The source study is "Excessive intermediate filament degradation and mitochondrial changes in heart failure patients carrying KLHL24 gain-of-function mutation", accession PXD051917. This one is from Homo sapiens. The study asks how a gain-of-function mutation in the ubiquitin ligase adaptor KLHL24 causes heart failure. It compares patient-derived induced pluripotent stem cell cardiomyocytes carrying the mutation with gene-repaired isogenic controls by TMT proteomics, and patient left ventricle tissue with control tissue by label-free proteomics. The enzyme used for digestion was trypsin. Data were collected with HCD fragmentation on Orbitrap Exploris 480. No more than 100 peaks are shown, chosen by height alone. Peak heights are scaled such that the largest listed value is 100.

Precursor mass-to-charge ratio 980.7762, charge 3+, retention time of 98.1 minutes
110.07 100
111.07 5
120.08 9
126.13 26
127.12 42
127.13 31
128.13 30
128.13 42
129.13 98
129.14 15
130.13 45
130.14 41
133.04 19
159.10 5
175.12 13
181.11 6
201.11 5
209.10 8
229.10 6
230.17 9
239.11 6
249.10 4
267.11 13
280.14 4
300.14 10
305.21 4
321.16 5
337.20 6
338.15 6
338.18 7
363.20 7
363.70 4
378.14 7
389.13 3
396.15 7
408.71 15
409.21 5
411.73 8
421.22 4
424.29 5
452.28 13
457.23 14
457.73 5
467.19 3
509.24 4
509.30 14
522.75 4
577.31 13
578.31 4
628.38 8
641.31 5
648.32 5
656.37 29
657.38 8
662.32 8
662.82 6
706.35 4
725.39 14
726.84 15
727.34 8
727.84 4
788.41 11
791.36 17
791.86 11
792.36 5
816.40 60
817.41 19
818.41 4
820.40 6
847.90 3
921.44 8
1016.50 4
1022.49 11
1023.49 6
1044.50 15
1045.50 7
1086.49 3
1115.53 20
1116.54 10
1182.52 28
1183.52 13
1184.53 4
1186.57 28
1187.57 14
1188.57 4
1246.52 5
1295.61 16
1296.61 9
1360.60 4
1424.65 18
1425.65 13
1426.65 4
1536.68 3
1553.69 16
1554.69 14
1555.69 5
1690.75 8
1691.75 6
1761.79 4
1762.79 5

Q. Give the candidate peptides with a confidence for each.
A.
- [TMTpro]-FGFC[Carbamidomethyl]PMAAHEEIC[Carbamidomethyl]TTNEGVM[Oxidation]YR	secure, 99%

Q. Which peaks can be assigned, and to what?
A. H immonium = 110.07; H immonium M+1 = 111.07; F immonium = 120.08; reporter ion = 126.13; reporter ion = 127.12; reporter ion = 127.13; reporter ion = 128.13; reporter ion = 128.13; reporter ion = 129.13; reporter ion = 129.14; reporter ion = 130.13; reporter ion = 130.14; C(cam) immonium = 133.04; y1 = 175.12; AH-CO internal = 181.11; PM-CO internal = 201.11; AH internal = 209.10; PM internal = 229.10; HE-CO internal = 239.11; HE-H2O internal = 249.10; HE internal = 267.11; AAH internal = 280.14; PMA internal = 300.14; whole tag = 305.21; y5++ = 321.16; AHE internal = 338.15; y2 = 338.18; HEE-H2O internal = 378.14; C[Carbamidomethyl]PM internal = 389.13; HEE internal = 396.15; y3-CH4SO = 421.22; a1 = 424.29; b1 = 452.28; AHEE internal = 467.19; HEEI internal = 509.24; b2 = 509.30; y5-CH4SO = 577.31; y5-CH4SO M+1 = 578.31; a3 = 628.38; y5 = 641.31; b3 = 656.37; b3 M+1 = 657.38; b9++ = 662.32; b9++ M+1 = 662.82; y6-CH4SO = 706.35; b10++ = 726.84; b10++ M+1 = 727.34; b10++ M+2 = 727.84; a4 = 788.41; b11++ = 791.36; b11++ M+1 = 791.86; b11++ M+2 = 792.36; b4 = 816.40; b4 M+1 = 817.41; b4 M+2 = 818.41; y7-CH4SO = 820.40; b12++ = 847.90; y8-CH4SO = 921.44; a6 = 1016.50; y9-CH4SO = 1022.49; y9-CH4SO M+1 = 1023.49; b6 = 1044.50; b6 M+1 = 1045.50; y9 = 1086.49; b7 = 1115.53; b7 M+1 = 1116.54; y10-CH4SO = 1182.52; y10-CH4SO M+1 = 1183.52; y10-CH4SO M+2 = 1184.53; b8 = 1186.57; b8 M+1 = 1187.57; b8 M+2 = 1188.57; y10 = 1246.52; y11-CH4SO = 1295.61; y11-CH4SO M+1 = 1296.61; y12-CH4SO = 1424.65; y12-CH4SO M+1 = 1425.65; y12-CH4SO M+2 = 1426.65; y13-CH4SO = 1553.69; y13-CH4SO M+1 = 1554.69; y13-CH4SO M+2 = 1555.69; y14-CH4SO = 1690.75; y14-CH4SO M+1 = 1691.75; y15-CH4SO = 1761.79; y15-CH4SO M+1 = 1762.79